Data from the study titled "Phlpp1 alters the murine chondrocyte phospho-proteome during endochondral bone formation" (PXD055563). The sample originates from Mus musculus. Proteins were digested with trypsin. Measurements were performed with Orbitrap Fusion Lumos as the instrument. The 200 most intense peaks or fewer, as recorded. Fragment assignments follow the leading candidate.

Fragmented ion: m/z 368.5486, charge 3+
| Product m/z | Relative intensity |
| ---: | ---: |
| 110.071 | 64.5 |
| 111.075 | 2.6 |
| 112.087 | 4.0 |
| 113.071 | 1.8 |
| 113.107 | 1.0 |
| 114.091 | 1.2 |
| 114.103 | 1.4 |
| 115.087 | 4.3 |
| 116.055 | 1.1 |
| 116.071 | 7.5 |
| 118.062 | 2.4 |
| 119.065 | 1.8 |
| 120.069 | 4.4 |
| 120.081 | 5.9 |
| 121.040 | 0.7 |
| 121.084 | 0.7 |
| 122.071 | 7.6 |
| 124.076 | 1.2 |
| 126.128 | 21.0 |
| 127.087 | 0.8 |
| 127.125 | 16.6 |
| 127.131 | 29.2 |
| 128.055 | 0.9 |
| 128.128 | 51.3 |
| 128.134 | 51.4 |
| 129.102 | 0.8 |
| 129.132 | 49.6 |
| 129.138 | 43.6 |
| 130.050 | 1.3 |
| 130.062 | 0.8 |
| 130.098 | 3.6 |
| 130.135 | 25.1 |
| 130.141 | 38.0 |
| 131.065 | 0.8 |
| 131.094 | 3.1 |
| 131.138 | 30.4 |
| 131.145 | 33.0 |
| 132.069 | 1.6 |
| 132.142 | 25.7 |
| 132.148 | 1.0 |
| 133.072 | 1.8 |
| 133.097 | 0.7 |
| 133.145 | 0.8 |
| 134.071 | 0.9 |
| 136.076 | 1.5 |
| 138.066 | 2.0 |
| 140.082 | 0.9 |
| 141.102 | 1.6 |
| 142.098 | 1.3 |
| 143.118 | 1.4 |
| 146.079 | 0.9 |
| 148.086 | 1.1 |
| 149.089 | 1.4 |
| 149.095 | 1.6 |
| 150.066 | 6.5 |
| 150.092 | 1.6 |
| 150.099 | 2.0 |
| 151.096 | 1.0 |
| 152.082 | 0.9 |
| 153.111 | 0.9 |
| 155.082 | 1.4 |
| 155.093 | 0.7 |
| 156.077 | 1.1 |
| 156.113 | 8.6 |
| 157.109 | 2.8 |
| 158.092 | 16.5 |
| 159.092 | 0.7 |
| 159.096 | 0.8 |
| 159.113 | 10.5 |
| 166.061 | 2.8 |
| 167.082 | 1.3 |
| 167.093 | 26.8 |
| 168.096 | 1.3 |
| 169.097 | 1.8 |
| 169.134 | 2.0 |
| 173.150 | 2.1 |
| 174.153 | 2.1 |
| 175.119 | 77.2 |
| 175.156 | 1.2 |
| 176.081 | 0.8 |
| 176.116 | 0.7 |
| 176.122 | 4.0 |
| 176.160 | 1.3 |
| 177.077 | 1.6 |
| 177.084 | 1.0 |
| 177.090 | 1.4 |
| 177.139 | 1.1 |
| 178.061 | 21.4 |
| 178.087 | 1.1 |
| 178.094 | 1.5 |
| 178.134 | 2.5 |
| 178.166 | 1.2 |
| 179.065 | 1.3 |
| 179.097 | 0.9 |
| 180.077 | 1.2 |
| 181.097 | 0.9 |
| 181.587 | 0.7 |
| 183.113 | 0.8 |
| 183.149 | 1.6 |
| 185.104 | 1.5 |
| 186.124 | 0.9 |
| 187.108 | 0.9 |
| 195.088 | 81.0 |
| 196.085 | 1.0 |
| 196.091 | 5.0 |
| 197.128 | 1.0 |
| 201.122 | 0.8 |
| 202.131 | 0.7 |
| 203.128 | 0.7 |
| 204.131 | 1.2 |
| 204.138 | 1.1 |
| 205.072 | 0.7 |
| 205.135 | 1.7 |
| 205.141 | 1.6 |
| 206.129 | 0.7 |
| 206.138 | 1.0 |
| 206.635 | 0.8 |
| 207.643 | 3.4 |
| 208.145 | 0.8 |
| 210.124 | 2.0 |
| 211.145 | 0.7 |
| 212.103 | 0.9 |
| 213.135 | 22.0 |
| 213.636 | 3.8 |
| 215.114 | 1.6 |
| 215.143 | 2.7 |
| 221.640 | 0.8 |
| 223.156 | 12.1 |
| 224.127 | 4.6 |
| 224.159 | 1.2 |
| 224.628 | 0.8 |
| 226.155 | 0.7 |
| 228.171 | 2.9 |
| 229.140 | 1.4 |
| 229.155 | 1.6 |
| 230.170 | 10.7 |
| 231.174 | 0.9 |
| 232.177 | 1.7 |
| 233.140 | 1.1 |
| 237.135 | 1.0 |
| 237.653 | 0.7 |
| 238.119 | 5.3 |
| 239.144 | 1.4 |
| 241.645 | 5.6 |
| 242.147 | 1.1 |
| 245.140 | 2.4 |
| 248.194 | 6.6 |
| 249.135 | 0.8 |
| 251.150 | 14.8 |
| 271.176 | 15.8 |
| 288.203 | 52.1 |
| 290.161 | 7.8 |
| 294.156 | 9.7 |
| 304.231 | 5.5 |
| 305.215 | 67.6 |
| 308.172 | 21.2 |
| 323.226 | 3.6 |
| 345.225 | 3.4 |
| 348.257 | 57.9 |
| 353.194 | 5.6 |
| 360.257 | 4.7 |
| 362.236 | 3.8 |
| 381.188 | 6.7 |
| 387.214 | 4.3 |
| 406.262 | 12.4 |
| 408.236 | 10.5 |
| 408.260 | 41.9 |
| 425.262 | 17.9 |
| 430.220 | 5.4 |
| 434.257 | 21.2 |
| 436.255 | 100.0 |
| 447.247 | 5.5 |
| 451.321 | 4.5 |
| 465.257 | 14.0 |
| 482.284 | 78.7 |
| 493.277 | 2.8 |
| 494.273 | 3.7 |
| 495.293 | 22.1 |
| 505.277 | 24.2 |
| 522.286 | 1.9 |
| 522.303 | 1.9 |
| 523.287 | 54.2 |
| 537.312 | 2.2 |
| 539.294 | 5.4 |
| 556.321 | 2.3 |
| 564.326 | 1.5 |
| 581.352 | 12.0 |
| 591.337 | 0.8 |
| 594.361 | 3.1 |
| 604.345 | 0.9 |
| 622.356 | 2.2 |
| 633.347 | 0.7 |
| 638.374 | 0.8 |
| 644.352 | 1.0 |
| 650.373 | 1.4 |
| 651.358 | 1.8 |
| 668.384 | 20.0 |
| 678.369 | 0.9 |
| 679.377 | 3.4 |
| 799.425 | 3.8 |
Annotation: 110.071 [imm. H]; 111.075 [imm. H isotope]; 112.087 [imm. R-NH3]; 126.128 [tag reporter]; 127.125 [tag reporter]; 127.131 [tag reporter]; 128.128 [tag reporter]; 128.134 [tag reporter]; 129.132 [tag reporter]; 129.138 [tag reporter]; 130.135 [tag reporter]; 130.141 [tag reporter]; 131.138 [tag reporter]; 131.145 [tag reporter]; 132.142 [tag reporter]; 132.148 [tag reporter]; 133.145 [tag reporter]; 157.109 [y1-H2O+]; 158.092 [y1-NH3+]; 159.096 [y1-NH3+ isotope]; 159.113 [SV-CO internal]; 167.093 [GH-CO internal]; 168.096 [GH-CO internal isotope]; 169.097 [SV-H2O internal]; 175.119 [y1+]; 187.108 [SV internal]; 195.088 [GH internal]; 196.091 [GH internal isotope]; 213.135 [y3++]; 213.636 [y3++ isotope]; 223.156 [HL-CO internal]; 224.159 [HL-CO internal isotope]; 241.645 [y4++]; 242.147 [y4++ isotope]; 251.150 [HL internal]; 271.176 [y2-NH3+]; 288.203 [y2+]; 294.156 [VGH internal]; 305.215 [intact tag]; 308.172 [GHL internal]; 381.188 [SVGH internal]; 408.236 [y3-NH3+]; 408.260 [a1+]; 425.262 [y3+]; 436.255 [b1+]; 482.284 [y4+]; 495.293 [a2+]; 505.277 [b2-H2O+]; 523.287 [b2+]; 564.326 [y5-NH3+]; 581.352 [y5+]; 594.361 [a3+]; 604.345 [b3-H2O+]; 622.356 [b3+]; 650.373 [y6-H2O+]; 651.358 [y6-NH3+]; 668.384 [y6+]; 679.377 [b4+]
First choice: (+304.21)-MSVGHLR, probability 99%
Chemical formula: C41[13C]7H83N13[15N]2O12S
Monoisotopic mass: 1102.6242 Da
Error: -0.2 ppm
Intensity explained: 76%
From protein: Protein jagunal homolog 1 (Jagn1, Q5XKN4)
Position in protein: 55-61
Order taken from the database: none